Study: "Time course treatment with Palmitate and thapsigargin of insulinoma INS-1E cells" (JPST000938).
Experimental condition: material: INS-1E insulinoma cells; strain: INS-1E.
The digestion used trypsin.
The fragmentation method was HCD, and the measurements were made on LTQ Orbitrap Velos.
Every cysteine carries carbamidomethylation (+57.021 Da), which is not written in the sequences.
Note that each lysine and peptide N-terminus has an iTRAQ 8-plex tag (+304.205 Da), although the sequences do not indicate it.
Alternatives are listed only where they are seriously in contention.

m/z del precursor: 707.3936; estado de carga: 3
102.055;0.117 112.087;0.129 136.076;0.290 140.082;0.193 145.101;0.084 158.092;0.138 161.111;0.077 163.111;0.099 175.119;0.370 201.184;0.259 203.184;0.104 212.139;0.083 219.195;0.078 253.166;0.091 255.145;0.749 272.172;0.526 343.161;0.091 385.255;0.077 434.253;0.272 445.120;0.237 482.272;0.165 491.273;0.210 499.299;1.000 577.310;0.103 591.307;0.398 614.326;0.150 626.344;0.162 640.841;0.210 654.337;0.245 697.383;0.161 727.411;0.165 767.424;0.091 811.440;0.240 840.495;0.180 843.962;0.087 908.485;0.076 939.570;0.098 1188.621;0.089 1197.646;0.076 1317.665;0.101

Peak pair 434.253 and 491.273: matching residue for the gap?
Observed difference: 57.020. Matching residue: glycine (G). Residue mass: 57.021.

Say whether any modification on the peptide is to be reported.
No, nothing to report.

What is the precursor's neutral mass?
The value is 2119.159 Da, the product of (m/z − 1.00728) and 3.

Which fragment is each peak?
175.119 y1+, 272.172 y2+, 385.255 y3+, 499.299 y4+, 614.326 y5+, 727.411 y6+, 840.495 y7+, 939.570 y8+, 1197.646 y10+, 843.962 y14++, 434.253 b1+, 491.273 b2+, 654.337 b3+, 767.424 b4+, 591.307 b7++, 640.841 b8++, 697.383 b9++, 811.440 b11++, 158.092 y1-NH3+, 255.145 y2-NH3+, 482.272 y4-NH3+, 626.344 a3+, 343.161 int. LDN, 102.055 imm E, 112.087 imm R-NH3, 136.076 imm Y

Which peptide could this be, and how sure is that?
EGYLREEVLLDNIPR - 99%